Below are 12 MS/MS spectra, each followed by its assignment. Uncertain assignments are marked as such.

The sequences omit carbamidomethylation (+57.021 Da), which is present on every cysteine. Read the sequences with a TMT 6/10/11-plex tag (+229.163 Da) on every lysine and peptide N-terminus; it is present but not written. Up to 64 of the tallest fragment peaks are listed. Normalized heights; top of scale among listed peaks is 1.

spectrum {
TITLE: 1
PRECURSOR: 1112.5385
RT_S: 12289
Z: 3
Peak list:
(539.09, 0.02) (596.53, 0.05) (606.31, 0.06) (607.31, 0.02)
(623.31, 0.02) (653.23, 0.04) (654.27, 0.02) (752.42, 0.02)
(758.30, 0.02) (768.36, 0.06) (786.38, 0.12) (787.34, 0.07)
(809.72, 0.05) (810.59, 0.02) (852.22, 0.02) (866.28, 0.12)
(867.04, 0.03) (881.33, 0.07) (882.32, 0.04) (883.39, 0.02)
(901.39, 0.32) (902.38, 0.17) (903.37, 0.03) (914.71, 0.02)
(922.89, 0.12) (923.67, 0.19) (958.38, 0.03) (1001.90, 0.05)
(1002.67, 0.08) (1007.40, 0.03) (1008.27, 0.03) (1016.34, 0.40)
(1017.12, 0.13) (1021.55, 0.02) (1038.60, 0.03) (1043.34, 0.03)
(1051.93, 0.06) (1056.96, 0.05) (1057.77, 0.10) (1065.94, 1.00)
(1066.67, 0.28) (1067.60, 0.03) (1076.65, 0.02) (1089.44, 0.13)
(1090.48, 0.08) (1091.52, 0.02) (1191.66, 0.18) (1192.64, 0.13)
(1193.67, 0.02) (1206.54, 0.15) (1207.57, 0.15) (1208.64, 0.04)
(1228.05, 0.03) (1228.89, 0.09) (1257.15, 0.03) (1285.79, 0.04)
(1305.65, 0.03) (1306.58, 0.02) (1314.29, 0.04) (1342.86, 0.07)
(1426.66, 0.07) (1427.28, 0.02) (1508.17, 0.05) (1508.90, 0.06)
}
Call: TCDIKDPSQNINWVVPEGGGGPAYN(deam)GM
ID confidence: 0.20
Alternative assignments: TCDIKDPSQN(deam)INWVVPEGGGGPAYNGM (0.20); TCDIKDPSQNIN(deam)WVVPEGGGGPAYNGM (0.05)
Too few site-determining ions to place the modification firmly.
Observed mass: 3334.594 Da
Explained peaks, taking the likeliest candidate: 653.23: y6, 881.33: y10, 1206.54: y13 +VPE, 1305.65: y14 +V, 606.31: b3 +TCD, 1076.65: b5 +IK, 1191.66: b6 +D, 596.53: b6++, 866.28: b11++, 922.89: b12++ +N, 1016.34: b13++ +W, 1065.94: b14++ +V, 1089.44: y12-H2O, 607.31: b3 isotope, 882.32: y10 isotope, 1090.48: y12-H2O isotope, 1192.64: b6 isotope, 1306.58: y14 isotope

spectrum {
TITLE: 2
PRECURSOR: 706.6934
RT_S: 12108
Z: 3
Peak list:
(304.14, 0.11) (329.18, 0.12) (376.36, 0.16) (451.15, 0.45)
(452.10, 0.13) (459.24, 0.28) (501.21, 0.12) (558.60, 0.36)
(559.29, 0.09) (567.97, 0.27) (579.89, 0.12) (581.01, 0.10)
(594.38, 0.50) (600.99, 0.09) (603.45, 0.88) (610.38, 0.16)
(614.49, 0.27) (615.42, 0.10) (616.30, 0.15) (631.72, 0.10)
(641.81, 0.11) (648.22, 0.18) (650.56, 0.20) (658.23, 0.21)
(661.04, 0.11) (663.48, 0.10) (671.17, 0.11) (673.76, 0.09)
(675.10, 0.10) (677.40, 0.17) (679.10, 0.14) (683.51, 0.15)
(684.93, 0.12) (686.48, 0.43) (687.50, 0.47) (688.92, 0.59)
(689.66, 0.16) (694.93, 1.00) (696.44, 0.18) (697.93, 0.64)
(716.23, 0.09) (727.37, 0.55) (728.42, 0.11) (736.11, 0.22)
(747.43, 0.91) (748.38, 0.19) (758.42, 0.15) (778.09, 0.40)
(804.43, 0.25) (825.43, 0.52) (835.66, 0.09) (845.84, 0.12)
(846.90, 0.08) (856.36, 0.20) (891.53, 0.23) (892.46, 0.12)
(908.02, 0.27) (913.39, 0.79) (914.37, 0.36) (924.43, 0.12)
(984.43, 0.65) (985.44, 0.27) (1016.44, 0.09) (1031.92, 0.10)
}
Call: AISFVGSN(deam)QAGEYIFER
ID confidence: 0.75
Alternative assignments: AISFVGSNQ(deam)AGEYIFER (0.25)
Too few site-determining ions to place the modification firmly.
Protein's organism: Rattus norvegicus | Observed mass: 2117.058 Da
Explained peaks, taking the likeliest candidate: 304.14: y2 +ER, 451.15: y3 +F, 727.37: y5 +YI, 856.36: y6 +E, 913.39: y7 +G, 984.43: y8 +A, 614.49: y10++ +N(deam)Q, 658.23: y11++ +S, 686.48: y12++ +G, 736.11: y13++ +V, 501.21: b3 +AIS, 747.43: b5 +FV, 804.43: b6 +G, 891.53: b7 +S, 567.97: b9++ +N(deam)Q, 603.45: b10++ +A, 631.72: b11++ +G, 696.44: b12++ +E, 778.09: b13++ +Y, 908.02: b15++ +IF, 594.38: b10-H2O++, 687.50: b12-H2O++, 825.43: b14-H2O++, 452.10: y3 isotope, 728.42: y5 isotope, 748.38: b5 isotope, 892.46: b7 isotope, 914.37: y7 isotope, 985.44: y8 isotope

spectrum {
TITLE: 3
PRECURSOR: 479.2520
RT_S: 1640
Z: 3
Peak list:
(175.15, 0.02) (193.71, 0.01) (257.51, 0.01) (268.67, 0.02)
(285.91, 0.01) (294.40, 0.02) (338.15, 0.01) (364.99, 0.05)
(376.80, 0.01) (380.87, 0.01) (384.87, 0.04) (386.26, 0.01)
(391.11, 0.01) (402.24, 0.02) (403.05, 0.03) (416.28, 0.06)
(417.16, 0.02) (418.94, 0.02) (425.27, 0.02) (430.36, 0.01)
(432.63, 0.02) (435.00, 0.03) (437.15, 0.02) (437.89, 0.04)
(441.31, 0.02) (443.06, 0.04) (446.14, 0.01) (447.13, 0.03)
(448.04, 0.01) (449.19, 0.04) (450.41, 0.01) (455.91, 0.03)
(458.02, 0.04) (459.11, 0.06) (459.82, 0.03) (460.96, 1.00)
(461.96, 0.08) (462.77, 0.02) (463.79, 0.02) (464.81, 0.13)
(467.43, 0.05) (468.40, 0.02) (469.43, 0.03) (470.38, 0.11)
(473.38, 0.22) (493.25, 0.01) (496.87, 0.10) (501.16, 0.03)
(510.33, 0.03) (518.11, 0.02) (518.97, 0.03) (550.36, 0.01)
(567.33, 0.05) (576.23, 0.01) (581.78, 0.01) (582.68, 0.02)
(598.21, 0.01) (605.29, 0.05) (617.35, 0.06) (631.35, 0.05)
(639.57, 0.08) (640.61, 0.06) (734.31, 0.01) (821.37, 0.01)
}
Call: RQTSESTNQR
ID confidence: 0.99
Calculated monoisotopic mass: 1434.7378 Da | Explained intensity: 16% | Protein's organism: Rattus norvegicus | Observed mass: 1434.734 Da | Stretches of unproven order: R1-E5
Explained peaks: 175.15: y1 +R, 605.29: y5, 416.28: b5++, 459.82: b6++ +S, 510.33: b7++ +T, 567.33: b8++ +N, 631.35: b9++ +Q, 473.38: precursor-H2O+++

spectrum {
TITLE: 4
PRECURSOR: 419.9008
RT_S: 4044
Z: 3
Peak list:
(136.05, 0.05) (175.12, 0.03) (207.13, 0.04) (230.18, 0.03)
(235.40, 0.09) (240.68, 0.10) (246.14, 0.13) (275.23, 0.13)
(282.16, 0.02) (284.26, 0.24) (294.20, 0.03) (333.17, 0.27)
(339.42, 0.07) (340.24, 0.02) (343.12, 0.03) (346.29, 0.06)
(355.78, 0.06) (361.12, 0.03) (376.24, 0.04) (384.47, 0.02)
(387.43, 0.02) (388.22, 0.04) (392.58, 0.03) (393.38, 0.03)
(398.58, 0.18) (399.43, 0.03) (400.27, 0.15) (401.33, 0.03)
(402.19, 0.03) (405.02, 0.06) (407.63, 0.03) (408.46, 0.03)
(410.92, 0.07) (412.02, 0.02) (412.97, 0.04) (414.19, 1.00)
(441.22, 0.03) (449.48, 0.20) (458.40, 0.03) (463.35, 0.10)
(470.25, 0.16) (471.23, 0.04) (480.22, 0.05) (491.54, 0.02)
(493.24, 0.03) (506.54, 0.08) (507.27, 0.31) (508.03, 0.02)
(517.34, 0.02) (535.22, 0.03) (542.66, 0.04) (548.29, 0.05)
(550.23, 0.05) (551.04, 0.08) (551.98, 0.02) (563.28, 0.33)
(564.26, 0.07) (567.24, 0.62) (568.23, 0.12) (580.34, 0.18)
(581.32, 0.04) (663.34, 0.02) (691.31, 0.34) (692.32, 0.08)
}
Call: IGYQPHGTR
ID confidence: 0.99
Calculated monoisotopic mass: 1256.6829 Da | Explained intensity: 60% | Protein's organism: Rattus norvegicus | Observed mass: 1256.681 Da | Stretches of unproven order: I1-G2, G7-T8
Explained peaks: 175.12: y1 +R, 333.17: y3 +GT, 470.25: y4 +H, 235.40: y4++, 567.24: y5 +P, 284.26: y5++, 400.27: b2 +IG, 563.28: b3 +Y, 691.31: b4 +Q, 463.35: b6++ +PH, 275.23: y5-H2O++, 414.19: precursor-H2O+++, 136.05: immonium Y, 401.33: b2 isotope, 471.23: y4 isotope, 564.26: b3 isotope, 568.23: y5 isotope, 692.32: b4 isotope

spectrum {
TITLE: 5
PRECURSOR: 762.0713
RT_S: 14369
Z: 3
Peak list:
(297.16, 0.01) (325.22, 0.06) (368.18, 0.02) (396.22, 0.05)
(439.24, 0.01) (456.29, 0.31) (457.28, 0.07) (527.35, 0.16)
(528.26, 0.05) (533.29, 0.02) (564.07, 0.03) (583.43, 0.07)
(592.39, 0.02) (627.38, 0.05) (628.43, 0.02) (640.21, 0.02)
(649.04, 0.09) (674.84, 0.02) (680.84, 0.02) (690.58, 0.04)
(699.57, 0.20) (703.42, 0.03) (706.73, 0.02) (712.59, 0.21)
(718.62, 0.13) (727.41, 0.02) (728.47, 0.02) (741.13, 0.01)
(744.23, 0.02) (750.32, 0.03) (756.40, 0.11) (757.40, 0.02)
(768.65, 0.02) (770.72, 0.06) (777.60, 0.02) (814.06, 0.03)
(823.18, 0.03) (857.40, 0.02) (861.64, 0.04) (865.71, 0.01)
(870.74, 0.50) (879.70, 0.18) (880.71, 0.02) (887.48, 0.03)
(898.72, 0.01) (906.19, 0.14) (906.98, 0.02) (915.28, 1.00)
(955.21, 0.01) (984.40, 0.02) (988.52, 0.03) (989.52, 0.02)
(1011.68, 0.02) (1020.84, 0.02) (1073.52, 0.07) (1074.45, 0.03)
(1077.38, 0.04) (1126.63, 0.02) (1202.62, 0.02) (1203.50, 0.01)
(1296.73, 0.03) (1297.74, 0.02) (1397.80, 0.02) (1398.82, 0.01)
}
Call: ALNVEPDGTGLTCSLAPNIL
ID confidence: 0.99
Calculated monoisotopic mass: 2283.1983 Da | Explained intensity: 72% | Protein's organism: Rattus norvegicus | Observed mass: 2283.192 Da | Stretches of unproven order: A1-V4, P6-L11, C13-S14, P17-L20
Explained peaks: 456.29: y4, 527.35: y5 +A, 887.48: y8 +CSL, 988.52: y9 +T, 627.38: b4, 756.40: b5 +E, 1296.73: b11, 649.04: b11++, 699.57: b12++ +T, 823.18: b14++ +CS, 879.70: b15++ +L, 915.28: b16++ +A, 396.22: b2-H2O, 583.43: b10-H2O++, 690.58: b12-H2O++, 814.06: b14-H2O++, 870.74: b15-H2O++, 906.19: b16-H2O++, 457.28: y4 isotope, 628.43: b4 isotope, 757.40: b5 isotope, 989.52: y9 isotope, 1297.74: b11 isotope

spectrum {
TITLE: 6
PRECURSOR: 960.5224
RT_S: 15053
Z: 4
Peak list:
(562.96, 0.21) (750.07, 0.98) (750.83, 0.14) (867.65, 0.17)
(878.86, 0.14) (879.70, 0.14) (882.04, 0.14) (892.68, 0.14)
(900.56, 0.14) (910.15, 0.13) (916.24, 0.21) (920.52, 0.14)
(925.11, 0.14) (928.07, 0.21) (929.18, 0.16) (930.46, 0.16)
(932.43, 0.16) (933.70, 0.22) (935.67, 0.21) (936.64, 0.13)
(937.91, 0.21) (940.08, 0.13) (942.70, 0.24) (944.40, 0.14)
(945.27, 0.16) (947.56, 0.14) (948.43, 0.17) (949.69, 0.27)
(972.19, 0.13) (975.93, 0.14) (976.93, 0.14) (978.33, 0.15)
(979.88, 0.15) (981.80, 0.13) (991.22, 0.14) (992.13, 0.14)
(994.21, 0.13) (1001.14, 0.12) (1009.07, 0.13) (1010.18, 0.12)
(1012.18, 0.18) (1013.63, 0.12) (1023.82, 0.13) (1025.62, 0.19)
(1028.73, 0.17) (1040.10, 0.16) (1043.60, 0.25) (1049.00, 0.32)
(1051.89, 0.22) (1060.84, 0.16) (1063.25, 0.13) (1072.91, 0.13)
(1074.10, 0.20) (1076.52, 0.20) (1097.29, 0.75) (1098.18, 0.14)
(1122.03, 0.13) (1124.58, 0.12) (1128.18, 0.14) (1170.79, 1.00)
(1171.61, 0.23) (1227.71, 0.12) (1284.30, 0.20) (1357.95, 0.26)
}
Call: IISSPGIQVFNIFPILLDYCPGNHNIYFK at M+1
ID confidence: 0.60
Observed mass: 3838.060 Da (M+1 peak)
Explained peaks: 1049.00: y15++, 1097.29: y16++ +P, 1170.79: y17++ +F, 1284.30: y19++ +NI, 1357.95: y20++ +F, 1025.62: b8, 1124.58: b9 +V, 750.07: b12++ +FNI

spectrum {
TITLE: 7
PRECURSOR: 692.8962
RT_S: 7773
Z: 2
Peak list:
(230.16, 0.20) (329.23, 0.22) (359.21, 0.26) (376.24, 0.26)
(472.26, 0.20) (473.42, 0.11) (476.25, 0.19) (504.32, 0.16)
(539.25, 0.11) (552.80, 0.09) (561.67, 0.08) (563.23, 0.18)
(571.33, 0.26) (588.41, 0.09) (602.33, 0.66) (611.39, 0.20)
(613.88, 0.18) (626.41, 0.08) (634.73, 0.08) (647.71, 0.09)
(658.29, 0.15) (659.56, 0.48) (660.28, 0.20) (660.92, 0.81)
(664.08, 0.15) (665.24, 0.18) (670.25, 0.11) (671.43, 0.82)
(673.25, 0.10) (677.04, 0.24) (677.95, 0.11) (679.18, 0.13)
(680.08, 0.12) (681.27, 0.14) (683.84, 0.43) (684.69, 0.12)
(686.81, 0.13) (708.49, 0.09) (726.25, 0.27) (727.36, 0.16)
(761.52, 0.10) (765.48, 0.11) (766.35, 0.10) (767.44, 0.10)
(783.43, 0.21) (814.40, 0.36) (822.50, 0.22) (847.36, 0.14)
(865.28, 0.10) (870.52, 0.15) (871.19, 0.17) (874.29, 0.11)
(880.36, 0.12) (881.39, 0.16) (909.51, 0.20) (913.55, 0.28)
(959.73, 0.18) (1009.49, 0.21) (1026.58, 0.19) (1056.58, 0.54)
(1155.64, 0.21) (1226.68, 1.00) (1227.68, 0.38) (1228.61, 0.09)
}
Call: VFSYGPEK
ID confidence: 0.99
Calculated monoisotopic mass: 1383.7804 Da | Explained intensity: 34% | Protein's organism: Rattus norvegicus | Observed mass: 1383.778 Da | Stretches of unproven order: none
Explained peaks: 376.24: y1 +K, 602.33: y3 +PE, 659.56: y4 +G, 822.50: y5 +Y, 909.51: y6 +S, 1056.58: y7 +F, 329.23: b1 +V, 476.25: b2 +F, 563.23: b3 +S, 726.25: b4 +Y, 783.43: b5 +G, 880.36: b6 +P, 1009.49: b7 +E, 359.21: y1-NH3, 765.48: b5-H2O, 683.84: precursor-H2O++, 727.36: b4 isotope

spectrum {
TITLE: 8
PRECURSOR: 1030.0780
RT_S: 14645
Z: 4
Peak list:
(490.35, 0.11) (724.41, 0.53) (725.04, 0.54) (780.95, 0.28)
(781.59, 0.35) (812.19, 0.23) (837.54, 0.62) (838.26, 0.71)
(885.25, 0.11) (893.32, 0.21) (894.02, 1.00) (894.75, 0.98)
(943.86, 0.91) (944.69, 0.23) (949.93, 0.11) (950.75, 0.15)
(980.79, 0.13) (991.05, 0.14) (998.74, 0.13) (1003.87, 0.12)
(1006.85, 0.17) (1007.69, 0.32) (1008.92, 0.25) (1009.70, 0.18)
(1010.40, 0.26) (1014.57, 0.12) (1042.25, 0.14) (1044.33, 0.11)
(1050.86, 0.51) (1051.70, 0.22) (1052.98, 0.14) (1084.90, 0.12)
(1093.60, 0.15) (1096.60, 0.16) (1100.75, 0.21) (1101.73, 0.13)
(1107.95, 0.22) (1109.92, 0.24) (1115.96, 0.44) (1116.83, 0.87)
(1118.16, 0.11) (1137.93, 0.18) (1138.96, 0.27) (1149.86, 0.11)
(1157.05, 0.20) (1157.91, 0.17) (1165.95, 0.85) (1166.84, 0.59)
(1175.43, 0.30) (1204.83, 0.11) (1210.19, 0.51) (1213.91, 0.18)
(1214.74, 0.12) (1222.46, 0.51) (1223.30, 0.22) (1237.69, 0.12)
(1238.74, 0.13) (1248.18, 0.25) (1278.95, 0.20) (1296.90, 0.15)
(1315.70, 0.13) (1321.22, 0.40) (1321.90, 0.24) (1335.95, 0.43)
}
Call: FLPVKTTSDLLLVMSN(deam)LYSLNAGSLTMSEKR
ID confidence: 0.60
Alternative assignments: FLPVKTTSDLLLVMSNLYSLNAGSLTMSEKR at M+1 (0.15)
Observed mass: 4116.283 Da
Explained peaks, taking the likeliest candidate: 1093.60: y7, 1237.69: y9 +GS, 812.19: y13++, 949.93: y15++ +LY, 1007.69: y16++ +N(deam), 1050.86: y17++ +S, 1116.83: y18++ +M, 1165.95: y19++ +V, 1222.46: y20++ +L, 1335.95: y22++ +LL, 1210.19: y29+++, 490.35: b2 +FL, 724.41: b9++, 780.95: b10++ +L, 837.54: b11++ +L, 943.86: b13++ +LV, 1052.98: b15++ +MS, 1248.18: b18++ +N(deam)LY

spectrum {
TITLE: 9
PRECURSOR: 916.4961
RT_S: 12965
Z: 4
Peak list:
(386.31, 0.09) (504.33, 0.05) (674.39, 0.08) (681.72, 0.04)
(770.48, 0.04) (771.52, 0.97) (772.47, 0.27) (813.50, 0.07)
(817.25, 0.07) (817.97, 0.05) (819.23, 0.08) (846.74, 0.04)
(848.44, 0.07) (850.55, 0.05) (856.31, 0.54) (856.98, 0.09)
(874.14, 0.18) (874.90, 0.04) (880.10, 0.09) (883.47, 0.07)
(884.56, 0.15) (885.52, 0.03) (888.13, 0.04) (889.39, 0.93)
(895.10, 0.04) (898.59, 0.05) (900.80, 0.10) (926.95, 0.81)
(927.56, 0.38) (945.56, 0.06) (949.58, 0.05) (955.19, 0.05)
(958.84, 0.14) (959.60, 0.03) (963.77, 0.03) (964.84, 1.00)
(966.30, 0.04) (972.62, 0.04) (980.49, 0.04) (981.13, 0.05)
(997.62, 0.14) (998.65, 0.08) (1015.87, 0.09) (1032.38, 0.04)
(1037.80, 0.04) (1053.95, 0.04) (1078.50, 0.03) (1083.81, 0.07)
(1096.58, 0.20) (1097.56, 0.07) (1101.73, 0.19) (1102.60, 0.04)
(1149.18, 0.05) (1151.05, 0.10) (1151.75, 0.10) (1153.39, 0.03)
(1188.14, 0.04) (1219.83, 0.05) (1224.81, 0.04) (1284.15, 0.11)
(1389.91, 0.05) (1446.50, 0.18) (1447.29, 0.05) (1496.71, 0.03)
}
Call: SQSSNDTFPTAMHIAAALEVHQVLLPGLQK at M+1
ID confidence: 0.80
Observed mass: 3661.955 Da (M+1 peak)
Explained peaks: 674.39: y4, 771.52: y5 +P, 386.31: y5++, 884.56: y6 +L, 997.62: y7 +L, 1224.81: y9 +QV, 958.84: y16++, 1083.81: y18++ +HI, 1149.18: y19++ +M, 848.44: b6, 1496.71: b12, 874.14: b14++ +HI, 980.49: b17++ +AAA, 1101.73: b19++ +LE, 1151.05: b20++ +V, 1219.83: b21++ +H, 889.39: b23+++ +QV, 1389.91: b24++ +L, 926.95: b24+++, 1446.50: b25++ +L, 964.84: b25+++, 1078.50: b8-H2O, 856.31: y22+++ or b22+++, 900.80: b15-H2O++ or b15-NH3++, 1096.58: b8 or y8, 772.47: y5 isotope, 885.52: y6 isotope, 998.65: y7 isotope

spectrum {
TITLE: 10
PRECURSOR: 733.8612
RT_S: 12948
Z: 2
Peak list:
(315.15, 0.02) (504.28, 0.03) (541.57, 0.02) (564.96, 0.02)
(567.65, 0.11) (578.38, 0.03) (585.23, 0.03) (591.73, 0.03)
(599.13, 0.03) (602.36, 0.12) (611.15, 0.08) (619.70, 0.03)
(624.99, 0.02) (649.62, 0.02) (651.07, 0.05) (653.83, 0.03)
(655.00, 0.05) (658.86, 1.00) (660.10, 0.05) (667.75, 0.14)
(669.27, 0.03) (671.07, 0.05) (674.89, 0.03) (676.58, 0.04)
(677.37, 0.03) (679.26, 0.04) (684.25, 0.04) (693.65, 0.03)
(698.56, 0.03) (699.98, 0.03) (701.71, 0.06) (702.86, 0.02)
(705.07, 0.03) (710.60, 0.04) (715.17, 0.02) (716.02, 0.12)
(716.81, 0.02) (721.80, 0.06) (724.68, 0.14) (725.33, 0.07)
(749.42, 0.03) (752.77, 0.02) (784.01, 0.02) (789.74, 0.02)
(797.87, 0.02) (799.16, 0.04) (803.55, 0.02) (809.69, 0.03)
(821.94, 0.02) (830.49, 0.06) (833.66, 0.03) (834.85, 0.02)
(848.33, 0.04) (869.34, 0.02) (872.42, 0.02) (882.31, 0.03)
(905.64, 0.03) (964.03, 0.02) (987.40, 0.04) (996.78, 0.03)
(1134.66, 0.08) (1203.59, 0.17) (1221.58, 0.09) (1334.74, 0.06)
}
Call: LLEDGDDFSLN
ID confidence: 0.99
Calculated monoisotopic mass: 1465.7139 Da | Explained intensity: 21% | Protein's organism: Rattus norvegicus | Observed mass: 1465.708 Da | Stretches of unproven order: L1-E3, D4-D6
Explained peaks: 882.31: y8, 872.42: b6, 987.40: b7 +D, 1134.66: b8 +F, 1221.58: b9 +S, 1334.74: b10 +L, 578.38: y5-NH3, 749.42: y7-H2O, 567.65: b3-H2O, 1203.59: b9-H2O, 724.68: precursor-H2O++

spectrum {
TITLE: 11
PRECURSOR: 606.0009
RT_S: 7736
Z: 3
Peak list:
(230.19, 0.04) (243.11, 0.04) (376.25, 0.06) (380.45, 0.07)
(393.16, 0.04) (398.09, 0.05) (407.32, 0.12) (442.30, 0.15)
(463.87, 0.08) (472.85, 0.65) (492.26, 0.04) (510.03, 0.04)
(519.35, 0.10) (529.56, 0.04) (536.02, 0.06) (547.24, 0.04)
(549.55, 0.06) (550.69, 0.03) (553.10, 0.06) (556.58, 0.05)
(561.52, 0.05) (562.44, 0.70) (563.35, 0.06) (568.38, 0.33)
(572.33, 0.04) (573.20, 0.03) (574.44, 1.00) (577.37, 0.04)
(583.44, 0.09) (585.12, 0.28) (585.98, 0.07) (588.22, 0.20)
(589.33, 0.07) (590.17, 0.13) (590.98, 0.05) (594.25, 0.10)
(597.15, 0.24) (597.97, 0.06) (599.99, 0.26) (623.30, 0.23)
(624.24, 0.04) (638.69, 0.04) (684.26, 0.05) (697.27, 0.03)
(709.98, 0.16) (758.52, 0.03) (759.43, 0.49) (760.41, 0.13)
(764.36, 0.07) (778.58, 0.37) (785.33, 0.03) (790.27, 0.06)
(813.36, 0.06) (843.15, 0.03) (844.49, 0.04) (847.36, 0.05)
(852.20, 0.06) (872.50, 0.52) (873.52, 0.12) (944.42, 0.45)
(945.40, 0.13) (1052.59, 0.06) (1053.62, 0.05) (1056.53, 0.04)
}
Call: VIYPGLPSHPQHEL
ID confidence: 0.99
Calculated monoisotopic mass: 1814.9882 Da | Explained intensity: 54% | Protein's organism: Rattus norvegicus | Observed mass: 1814.981 Da | Stretches of unproven order: V1-I2, Y3-G5, P10-Q11
Explained peaks: 398.09: y3 +HEL, 623.30: y5 +PQ, 847.36: y7 +SH, 944.42: y8 +P, 472.85: y8++, 442.30: b2 +VI, 759.43: b5 +YPG, 872.50: b6 +L, 1056.53: b8 +PS, 709.98: b11++ +HPQ, 778.58: b12++ +H, 519.35: b12+++, 562.44: b13+++ +E, 243.11: y2-H2O, 577.37: a3, 844.49: a6, 597.15: b9++ or y11-H2O++, 599.99: precursor-H2O+++, 624.24: y5 isotope, 873.52: b6 isotope, 945.40: y8 isotope

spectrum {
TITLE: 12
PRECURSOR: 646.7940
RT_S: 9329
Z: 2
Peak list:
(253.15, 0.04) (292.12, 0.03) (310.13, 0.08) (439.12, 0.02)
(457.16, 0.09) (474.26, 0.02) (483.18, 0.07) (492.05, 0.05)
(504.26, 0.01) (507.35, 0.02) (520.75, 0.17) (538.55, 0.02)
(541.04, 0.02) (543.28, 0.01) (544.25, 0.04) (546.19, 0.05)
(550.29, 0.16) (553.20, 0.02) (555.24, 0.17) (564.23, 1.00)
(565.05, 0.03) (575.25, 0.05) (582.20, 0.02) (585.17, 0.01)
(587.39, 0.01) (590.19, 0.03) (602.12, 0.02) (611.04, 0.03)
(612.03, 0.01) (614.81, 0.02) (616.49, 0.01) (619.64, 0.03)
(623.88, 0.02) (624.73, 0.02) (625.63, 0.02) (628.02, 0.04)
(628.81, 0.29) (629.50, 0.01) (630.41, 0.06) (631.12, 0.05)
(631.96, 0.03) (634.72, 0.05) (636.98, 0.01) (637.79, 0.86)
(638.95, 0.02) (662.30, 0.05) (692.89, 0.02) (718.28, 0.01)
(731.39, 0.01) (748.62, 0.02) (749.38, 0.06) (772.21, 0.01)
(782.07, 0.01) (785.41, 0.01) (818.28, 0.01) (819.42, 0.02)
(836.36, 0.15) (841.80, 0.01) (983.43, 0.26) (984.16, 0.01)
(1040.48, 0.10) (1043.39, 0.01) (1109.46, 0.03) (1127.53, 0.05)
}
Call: DETSSSFGSF
ID confidence: 0.99
Calculated monoisotopic mass: 1291.5771 Da | Explained intensity: 42% | Protein's organism: Rattus norvegicus | Observed mass: 1291.573 Da | Stretches of unproven order: D1-E2
Explained peaks: 253.15: y2 +SF, 310.13: y3 +G, 457.16: y4 +F, 544.25: y5 +S, 631.12: y6 +S, 474.26: b2 +DE, 575.25: b3 +T, 662.30: b4 +S, 749.38: b5 +S, 836.36: b6 +S, 983.43: b7 +F, 1040.48: b8 +G, 1127.53: b9 +S, 292.12: y3-H2O, 439.12: y4-H2O, 1109.46: b9-H2O, 637.79: precursor-H2O++, 631.96: y6 isotope

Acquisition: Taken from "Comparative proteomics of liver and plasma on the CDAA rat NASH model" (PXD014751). organism=Rattus norvegicus. Proteolysis: trypsin. Tandem mass spectra were obtained on Orbitrap Fusion Lumos by means of CID fragmentation. The fragment scans are low resolution (about ±0.5 m/z).